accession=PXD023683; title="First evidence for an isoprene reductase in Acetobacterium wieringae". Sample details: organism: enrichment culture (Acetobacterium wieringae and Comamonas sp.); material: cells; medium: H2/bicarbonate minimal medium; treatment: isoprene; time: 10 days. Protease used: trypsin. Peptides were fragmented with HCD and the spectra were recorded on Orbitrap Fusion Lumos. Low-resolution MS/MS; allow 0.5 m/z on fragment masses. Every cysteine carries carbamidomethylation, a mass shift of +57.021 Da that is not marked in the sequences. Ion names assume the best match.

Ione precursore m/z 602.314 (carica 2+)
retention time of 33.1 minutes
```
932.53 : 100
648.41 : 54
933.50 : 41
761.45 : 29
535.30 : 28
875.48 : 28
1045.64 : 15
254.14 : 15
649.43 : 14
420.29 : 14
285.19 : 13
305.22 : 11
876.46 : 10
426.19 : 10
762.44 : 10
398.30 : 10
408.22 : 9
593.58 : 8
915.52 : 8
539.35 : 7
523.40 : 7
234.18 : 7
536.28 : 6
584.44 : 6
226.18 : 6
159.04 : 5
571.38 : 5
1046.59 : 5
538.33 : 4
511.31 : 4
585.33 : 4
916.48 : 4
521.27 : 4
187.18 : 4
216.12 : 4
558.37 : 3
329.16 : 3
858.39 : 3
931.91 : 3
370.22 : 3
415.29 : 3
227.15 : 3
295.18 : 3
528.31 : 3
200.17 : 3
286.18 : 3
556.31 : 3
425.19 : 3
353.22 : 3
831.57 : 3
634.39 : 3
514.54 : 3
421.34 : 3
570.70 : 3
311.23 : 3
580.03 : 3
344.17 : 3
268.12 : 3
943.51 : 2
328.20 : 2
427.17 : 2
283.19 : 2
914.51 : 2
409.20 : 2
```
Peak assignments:
234.18 → y2
305.22 → y3
420.29 → y4
535.30 → y5
648.41 → y6
761.45 → y7
875.48 → y8
932.53 → y9
1045.64 → y10
523.40 → y10 2+
159.04 → b2
329.16 → b4
556.31 → b6
216.12 → y2-H2O
858.39 → y8-NH3
914.51 → y9-H2O
915.52 → y9-NH3
254.14 → b3-H2O
311.23 → b4-H2O
425.19 → b5-H2O
426.19 → b5-NH3
538.33 → b6-H2O
539.35 → b6-NH3
415.29 → a5
593.58 → p-H2O 2+
421.34 → y4 isotope
427.17 → b5-NH3 isotope
536.28 → y5 isotope
649.43 → y6 isotope
762.44 → y7 isotope
876.46 → y8 isotope
916.48 → y9-NH3 isotope
933.50 → y9 isotope
1046.59 → y10 isotope
Leading candidate: GTIGNLIDDASK
Est. probability: 99%
PTMs: none | Chemical formula: C50H86N14O20 | Explained intensity: 80% | Cleavages seen: 9 of 11 | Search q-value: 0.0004 | Stretches of unproven order: G1-T2, S11-K12